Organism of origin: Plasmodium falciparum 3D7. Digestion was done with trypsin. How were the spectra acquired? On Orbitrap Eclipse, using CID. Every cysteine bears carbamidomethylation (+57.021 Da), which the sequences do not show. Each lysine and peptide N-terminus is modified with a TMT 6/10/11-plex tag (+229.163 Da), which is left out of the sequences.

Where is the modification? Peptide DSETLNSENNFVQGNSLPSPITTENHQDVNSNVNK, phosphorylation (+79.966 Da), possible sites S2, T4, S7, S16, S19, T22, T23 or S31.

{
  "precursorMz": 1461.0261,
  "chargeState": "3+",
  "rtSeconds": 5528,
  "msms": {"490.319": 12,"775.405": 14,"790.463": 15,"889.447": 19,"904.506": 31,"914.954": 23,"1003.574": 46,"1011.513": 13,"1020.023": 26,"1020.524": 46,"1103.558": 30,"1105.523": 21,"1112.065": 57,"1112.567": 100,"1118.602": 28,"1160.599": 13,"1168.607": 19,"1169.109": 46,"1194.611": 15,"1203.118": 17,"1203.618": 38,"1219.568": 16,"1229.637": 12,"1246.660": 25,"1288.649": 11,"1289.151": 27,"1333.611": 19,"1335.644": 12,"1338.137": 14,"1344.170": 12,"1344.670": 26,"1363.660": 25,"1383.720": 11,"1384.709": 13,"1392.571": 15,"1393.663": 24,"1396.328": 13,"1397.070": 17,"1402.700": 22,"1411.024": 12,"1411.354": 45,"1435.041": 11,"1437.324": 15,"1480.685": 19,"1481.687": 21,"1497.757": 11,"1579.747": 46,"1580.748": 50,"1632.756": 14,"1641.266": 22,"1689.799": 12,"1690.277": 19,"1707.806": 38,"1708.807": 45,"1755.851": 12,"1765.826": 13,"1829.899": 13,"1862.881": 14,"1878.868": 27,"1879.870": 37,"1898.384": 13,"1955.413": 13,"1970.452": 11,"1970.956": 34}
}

site: S16 | peptide: DSETLNSENNFVQGNS(ph)LPSPITTENHQDVNSNVNK. On the basis of y18++ at 1112.065 and y19++ at 1168.607, the site that fits is S16, not S19. y14++ at 914.954, y16++ at 1020.023 and y18++ at 1112.065 can be explained by S16 but not by T22. Supporting ion data: y14++ at 914.954, y16++ at 1020.023 and y18++ at 1112.065. Fit: S16, not T23.

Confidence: good
Annotated peaks:
- y2, 490.32
- y5, 790.46
- y6, 904.51
- y7, 1003.57
- y8, 1118.60
- y9, 1246.66
- y10, 1383.72
- y11, 1497.76
- y14++, 914.95
- y16++, 1020.02
- y18++, 1112.07
- y19++, 1168.61
- b5, 775.41
- b6, 889.45
- b8, 1105.52
- b9, 1219.57
- b10, 1333.61
- b11, 1480.69
- b12, 1579.75
- b13, 1707.81
- b15, 1878.87
- y9-NH3, 1229.64
- y16-NH3++, 1011.51
- y18-NH3++, 1103.56
- y20-H3PO4++, 1203.12
- y22-H3PO4++, 1288.65
- b13-H2O, 1689.80
- y16++ M+1, 1020.52
- y18++ M+1, 1112.57
- y19++ M+1, 1169.11
- y20-H3PO4++ M+1, 1203.62
- y22-H3PO4++ M+1, 1289.15
- b11 M+1, 1481.69
- b12 M+1, 1580.75
- b13 M+1, 1708.81
- b15 M+1, 1879.87